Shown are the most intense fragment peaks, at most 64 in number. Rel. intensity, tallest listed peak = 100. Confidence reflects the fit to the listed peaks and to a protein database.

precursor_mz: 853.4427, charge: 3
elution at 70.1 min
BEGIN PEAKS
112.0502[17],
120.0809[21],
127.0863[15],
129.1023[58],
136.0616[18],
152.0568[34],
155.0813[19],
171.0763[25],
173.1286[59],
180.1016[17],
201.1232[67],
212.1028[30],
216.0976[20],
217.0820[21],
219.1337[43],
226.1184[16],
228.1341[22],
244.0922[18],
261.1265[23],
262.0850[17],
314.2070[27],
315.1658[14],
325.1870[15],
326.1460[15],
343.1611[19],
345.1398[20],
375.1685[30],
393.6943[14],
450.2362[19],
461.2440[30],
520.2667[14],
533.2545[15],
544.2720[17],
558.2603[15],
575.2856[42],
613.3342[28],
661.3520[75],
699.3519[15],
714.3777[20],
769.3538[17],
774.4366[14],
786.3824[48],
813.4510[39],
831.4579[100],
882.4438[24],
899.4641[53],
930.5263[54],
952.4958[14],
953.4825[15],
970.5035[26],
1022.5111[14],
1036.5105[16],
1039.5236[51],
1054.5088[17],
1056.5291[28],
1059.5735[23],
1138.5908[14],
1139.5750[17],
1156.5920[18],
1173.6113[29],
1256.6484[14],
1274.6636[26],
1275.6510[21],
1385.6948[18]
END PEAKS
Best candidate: TVLM[+15.9949]NPNIASVQTNEVGLKQADTV
Chance of being right: 0.99
Other contenders: none in contention
PTMs: oxidation on M4
Monoisotopic mass: 2557.3058 Da
Intensity explained: 71%
Bonds covered: 16 of 23
Source protein: Carbamoyl-phosphate synthase [ammonia], mitochondrial (CPS1, P31327)
Residues: 459-482
Neutral mass: 2557.306 Da
Order not shown by the fragments: T1-V2, P6-N7, S10-Q12, Q20-D22, T23-V24
Marked peaks: 831.4579 y(8), 661.3520 y(6), 201.1232 b(2), 173.1286 a(2), 930.5263 y(9), 899.4641 b(8), 1039.5236 b(10)-H2O, 786.3824 b(7), 219.1337 y(2), 575.2856 b(5), 813.4510 y(8)-H2O, 375.1685 int LM[+15.9949]N, 212.1028 int NP, 461.2440 b(4), 1173.6113 y(11), 314.2070 b(3), 970.5035 b(9), 1274.6636 y(12), 882.4438 b(8)-NH3, 261.1265 int LM[+15.9949], 1059.5735 y(10), 228.1341 int NI, 217.0820 int DT, 216.0976 int TN, 345.1398 int TNE, 343.1611 int NEV, 244.0922 int NE, 1139.5750 b(11)-NH3, 262.0850 int M[+15.9949]N, 769.3538 b(7)-NH3, 533.2545 y(5), 325.1870 int PNI, 326.1460 int NPN, 558.2603 b(5)-NH3, 953.4825 b(9)-NH3, 774.4366 y(7), 1138.5908 b(11)-H2O, 952.4958 b(9)-H2O, 1256.6484 y(12)-H2O, 315.1658 int SVQ

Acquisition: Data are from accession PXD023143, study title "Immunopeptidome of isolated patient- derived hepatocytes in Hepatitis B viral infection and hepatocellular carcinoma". Sample origin: Homo sapiens. Recorded for this sample: extract: HLA-I bound peptides (immunoprecipitation). The peptides were not produced by a protease digestion step. The peptide ions were fragmented by HCD; the mass spectrometer was Orbitrap Fusion Lumos.